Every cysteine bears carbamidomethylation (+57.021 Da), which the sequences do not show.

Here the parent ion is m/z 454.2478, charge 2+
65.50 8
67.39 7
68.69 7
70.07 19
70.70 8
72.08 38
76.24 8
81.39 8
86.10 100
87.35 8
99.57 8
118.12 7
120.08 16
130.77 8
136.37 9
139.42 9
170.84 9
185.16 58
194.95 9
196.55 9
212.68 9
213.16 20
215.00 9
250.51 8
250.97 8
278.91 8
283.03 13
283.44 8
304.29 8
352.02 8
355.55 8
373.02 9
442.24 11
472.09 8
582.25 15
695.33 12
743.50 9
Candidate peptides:
1) LVLEYDR | medium
Measured neutral mass: 906.481 Da
Peak assignments:
y4	582.25
y5	695.33
b2	213.16
a2	185.16
imm V	72.08
imm L/I	86.10

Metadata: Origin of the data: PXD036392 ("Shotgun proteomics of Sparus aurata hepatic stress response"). The sample was prepared from Sparus aurata. Conditions of this sample: material: liver; trial: hypoxia; time: 48 h. Enzymatic digestion was performed using trypsin. Spectra were acquired on Q Exactive.